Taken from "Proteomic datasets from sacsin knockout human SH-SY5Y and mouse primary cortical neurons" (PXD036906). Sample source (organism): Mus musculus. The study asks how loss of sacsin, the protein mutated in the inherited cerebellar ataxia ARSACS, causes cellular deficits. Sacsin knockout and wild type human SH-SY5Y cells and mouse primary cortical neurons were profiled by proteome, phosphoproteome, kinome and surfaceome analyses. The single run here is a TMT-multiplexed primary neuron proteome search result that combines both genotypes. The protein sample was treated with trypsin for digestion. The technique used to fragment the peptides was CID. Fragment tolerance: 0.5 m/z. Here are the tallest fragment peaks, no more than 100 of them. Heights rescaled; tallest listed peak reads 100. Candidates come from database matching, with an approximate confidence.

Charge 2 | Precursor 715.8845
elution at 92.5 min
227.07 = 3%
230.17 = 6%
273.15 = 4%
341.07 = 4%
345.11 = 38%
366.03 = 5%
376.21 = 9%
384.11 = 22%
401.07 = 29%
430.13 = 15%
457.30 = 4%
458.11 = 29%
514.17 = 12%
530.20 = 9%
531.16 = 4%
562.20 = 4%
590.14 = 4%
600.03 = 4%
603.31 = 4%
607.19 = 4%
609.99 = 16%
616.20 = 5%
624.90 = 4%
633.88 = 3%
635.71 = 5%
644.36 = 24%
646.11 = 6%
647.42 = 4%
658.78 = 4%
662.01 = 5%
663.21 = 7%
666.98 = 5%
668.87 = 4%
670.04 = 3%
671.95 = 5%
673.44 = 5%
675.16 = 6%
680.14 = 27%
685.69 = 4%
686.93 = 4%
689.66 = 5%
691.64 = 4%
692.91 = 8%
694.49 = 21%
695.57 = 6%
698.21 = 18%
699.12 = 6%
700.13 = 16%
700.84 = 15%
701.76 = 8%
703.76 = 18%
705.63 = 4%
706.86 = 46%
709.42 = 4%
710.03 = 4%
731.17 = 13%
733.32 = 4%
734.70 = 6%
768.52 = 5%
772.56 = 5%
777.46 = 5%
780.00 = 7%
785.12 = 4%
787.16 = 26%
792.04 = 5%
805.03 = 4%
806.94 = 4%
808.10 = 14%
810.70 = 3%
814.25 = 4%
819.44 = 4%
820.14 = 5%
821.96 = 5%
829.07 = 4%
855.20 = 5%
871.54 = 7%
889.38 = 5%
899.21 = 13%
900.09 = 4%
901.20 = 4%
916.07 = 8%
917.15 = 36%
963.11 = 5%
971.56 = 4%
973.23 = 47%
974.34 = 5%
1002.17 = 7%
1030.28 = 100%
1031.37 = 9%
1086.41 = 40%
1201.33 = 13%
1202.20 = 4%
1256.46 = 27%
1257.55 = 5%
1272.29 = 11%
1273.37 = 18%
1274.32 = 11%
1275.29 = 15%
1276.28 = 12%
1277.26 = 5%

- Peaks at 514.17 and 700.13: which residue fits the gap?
  It works out to 185.96, which fits tryptophan (W) (residue mass 186.08).

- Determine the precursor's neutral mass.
  1429.754 Da, which is the difference m/z − 1.00728 multiplied by 2.

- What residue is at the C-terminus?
  Residue: arginine (R).

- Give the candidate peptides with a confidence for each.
  [TMT6plex]-DIWSWIPER (very high, 99%)

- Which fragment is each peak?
  1030.28 = b(6)+; 973.23 = y(7)+; 706.86 = precursor-H2O++; 1086.41 = y(8)+; 345.11 = b(1)+; 917.15 = b(5)+; 401.07 = y(3)+; 458.11 = b(2)+; 1256.46 = b(8)+; 787.16 = y(6)+; 644.36 = b(3)+; 384.11 = y(3)-NH3+; 700.13 = y(5)+; 430.13 = a(2)+; 899.21 = b(5)-H2O+; 731.17 = b(4)+; 514.17 = y(4)+; 1031.37 = b(6)+ 13C; 974.34 = y(7)+ 13C; 1257.55 = b(8)+ 13C; 616.20 = a(3)+; 900.09 = b(5)-H2O+ 13C

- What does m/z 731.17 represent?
  The annotation at m/z 731.17 is b(4)+, which stands for the first 4 residues (DIWS), charge 1+.